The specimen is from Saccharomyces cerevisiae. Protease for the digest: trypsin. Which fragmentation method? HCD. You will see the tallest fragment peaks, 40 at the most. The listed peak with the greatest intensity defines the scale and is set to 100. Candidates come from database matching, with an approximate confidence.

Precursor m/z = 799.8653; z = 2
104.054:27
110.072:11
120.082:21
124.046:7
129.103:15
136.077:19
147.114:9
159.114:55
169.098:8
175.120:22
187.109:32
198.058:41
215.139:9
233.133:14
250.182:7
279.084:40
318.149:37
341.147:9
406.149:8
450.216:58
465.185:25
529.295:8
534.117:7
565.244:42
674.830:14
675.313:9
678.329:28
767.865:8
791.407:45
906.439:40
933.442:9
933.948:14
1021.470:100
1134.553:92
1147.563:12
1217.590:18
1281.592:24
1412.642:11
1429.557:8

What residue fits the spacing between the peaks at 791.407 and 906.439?
Taking the difference yields 115.032, in agreement with aspartate (D), residue mass 115.027.

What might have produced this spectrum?
SVMM[Oxidation]IDDLLDSGMR (0.99)

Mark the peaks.
ion	m/z
y1+ +R	175.12
y4+ +SGM	450.22
y5+ +D	565.24
y6+ +L	678.33
y7+ +L	791.41
y8+ +D	906.44
y9+ +D	1021.47
y10+ +I	1134.55
y11+ +M[Oxidation]	1281.59
y12+ +M	1412.64
b2+ +SV	187.11
b3+ +M	318.15
b4+ +M[Oxidation]	465.19
y11-CH4SO+	1217.59
b2-H2O+	169.10
a2+	159.11
internal MM[Oxidation]	279.08
imm M	104.05

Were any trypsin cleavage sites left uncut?
Count: 0.